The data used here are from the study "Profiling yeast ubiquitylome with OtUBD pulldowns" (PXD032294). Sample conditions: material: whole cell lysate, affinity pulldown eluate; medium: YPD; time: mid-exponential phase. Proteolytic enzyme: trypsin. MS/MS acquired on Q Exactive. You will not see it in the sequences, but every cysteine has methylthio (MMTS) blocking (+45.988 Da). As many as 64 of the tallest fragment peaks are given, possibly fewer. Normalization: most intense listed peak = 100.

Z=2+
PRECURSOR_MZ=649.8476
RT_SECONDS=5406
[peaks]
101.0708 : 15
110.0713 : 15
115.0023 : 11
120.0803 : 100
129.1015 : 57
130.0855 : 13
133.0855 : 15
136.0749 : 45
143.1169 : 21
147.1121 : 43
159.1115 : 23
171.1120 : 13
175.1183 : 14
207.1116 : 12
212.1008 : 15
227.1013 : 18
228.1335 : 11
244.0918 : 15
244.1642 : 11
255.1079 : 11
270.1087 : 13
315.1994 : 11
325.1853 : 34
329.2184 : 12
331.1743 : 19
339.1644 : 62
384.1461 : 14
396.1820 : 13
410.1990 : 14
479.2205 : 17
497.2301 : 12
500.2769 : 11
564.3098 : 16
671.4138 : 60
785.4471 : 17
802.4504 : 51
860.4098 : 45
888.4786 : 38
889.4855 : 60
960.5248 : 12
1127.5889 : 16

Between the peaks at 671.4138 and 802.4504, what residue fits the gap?
The gap comes to 131.0366. The residue that fits is methionine (M), residue mass 131.0405.

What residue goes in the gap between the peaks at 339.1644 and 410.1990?
The two peaks differ by 71.0346; this matches alanine (A), residue mass 71.0371.

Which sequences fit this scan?
[Gln->pyro-Glu]-QLNASMGTLRPK
Probability correct: 0.99

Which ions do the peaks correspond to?
y1	147.1121
y2	244.1642
y6	671.4138
y7	802.4504
y8	889.4855
y9	960.5248
b3	339.1644
b4	410.1990
b5	497.2301
y1-H2O	129.1015
y1-NH3	130.0855
b2-H2O	207.1116
b5-H2O	479.2205
imm(Q)	101.0708